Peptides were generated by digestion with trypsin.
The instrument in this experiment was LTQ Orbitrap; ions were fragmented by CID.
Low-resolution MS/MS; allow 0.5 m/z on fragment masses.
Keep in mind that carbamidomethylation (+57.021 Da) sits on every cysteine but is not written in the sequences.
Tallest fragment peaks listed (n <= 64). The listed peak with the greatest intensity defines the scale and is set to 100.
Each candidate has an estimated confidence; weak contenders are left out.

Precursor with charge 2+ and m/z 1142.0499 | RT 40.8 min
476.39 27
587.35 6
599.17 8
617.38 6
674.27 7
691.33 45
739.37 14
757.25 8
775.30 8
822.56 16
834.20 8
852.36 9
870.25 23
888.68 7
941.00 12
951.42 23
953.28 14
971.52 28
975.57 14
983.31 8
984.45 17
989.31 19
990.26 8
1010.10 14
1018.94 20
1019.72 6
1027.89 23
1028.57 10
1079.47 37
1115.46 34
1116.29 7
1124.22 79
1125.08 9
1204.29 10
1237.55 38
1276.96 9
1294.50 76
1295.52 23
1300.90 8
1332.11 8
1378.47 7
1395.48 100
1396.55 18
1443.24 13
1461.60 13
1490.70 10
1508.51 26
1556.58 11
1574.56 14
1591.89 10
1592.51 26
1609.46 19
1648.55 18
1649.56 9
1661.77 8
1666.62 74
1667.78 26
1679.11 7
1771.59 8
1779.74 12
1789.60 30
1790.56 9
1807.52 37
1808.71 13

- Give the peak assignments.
  587.35: y5-NH3, 599.17: b6-H2O, 617.38: b6, 691.33: y6, 757.25: b8-H2O, 775.30: b8, 834.20: y16++, 870.25: b9-H2O, 941.00: y18++, 951.42: y8, 971.52: b10-H2O, 975.57: y19-H2O++, 984.45: y19++, 989.31: b10, 990.26: b10 iso1, 1027.89: y20++, 1079.47: y9, 1115.46: b12-H2O, 1116.29: b12-H2O iso1, 1204.29: b13, 1237.55: y11, 1294.50: y12, 1295.52: y12 iso1, 1378.47: y13-NH3, 1395.48: y13, 1396.55: y13 iso1, 1461.60: b15, 1508.51: y14, 1574.56: b16-H2O, 1592.51: b16 or y15-NH3, 1609.46: y15, 1648.55: y16-H2O, 1649.56: y16-H2O iso1, 1661.77: b17-H2O, 1666.62: y16, 1667.78: y16 iso1, 1779.74: y17, 1789.60: b18-H2O, 1790.56: b18-H2O iso1, 1807.52: b18, 1808.71: b18 iso1

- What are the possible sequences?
  1. DISSTIGTLTGSAQEMSQSQNK (prob. 99%)

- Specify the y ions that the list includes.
  y6, y8, y9, y11, y12, y13, y14, y15, y16, y17, y18, y19 and y20.